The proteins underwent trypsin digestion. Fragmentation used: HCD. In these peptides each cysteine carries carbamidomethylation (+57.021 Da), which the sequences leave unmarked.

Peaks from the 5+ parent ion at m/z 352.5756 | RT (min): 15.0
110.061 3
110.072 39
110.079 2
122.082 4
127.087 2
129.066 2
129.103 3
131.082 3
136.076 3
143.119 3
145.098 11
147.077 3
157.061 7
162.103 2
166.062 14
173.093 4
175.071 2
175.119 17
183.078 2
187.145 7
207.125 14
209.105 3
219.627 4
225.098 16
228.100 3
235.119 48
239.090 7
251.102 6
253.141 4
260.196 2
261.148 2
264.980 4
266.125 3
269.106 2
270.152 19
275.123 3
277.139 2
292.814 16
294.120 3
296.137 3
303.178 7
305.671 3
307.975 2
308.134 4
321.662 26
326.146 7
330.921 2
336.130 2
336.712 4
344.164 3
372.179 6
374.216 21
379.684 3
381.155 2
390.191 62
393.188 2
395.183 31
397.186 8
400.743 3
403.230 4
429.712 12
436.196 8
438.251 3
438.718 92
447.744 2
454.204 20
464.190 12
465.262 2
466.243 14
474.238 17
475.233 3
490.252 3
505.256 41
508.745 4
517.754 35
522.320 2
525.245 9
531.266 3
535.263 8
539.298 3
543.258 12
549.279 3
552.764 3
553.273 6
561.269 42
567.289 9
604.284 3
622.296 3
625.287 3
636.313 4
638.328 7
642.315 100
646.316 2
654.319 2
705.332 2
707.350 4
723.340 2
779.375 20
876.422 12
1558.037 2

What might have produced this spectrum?
ATSHAGLSSAPHHMAQR
Est. probability: 99%

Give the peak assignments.
immonium H = 110.072, AG internal = 129.066, a2 = 145.098, SS-CO internal = 147.077, SS-H2O internal = 157.061, b2 = 173.093, SS internal = 175.071, y1 = 175.119, PH-CO internal = 207.125, HA internal = 209.105, SH internal = 225.098, PH internal = 235.119, HAG internal = 266.125, HM internal = 269.106, HH internal = 275.123, y7 3+ = 292.814, SHA internal = 296.137, y2 = 303.178, TSH-H2O internal = 308.134, y5 2+ = 321.662, TSH internal = 326.146, PHH internal = 372.179, y3 = 374.216, y6 2+ = 390.191, SAPH internal = 393.188, b4 = 397.186, y7 2+ = 438.718, y8 2+ = 474.238, y4 = 505.256, y9-H2O 2+ = 508.745, y9 2+ = 517.754, b6 = 525.245, y10 2+ = 561.269, y5-NH3 = 625.287, b7 = 638.328, y5 = 642.315, y12 2+ = 646.316, b8-H2O = 707.350, y6 = 779.375, y7 = 876.422

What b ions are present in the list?
b2, b4, b6 and b7.

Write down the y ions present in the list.
y1, y2, y3, y4, y5, y6, y7, y8, y9, y10 and y12.

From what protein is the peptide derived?
Ankyrin repeat domain-containing protein 55 (ANKRD55, Q3KP44), residues 453 to 469.

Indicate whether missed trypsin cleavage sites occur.
No, none.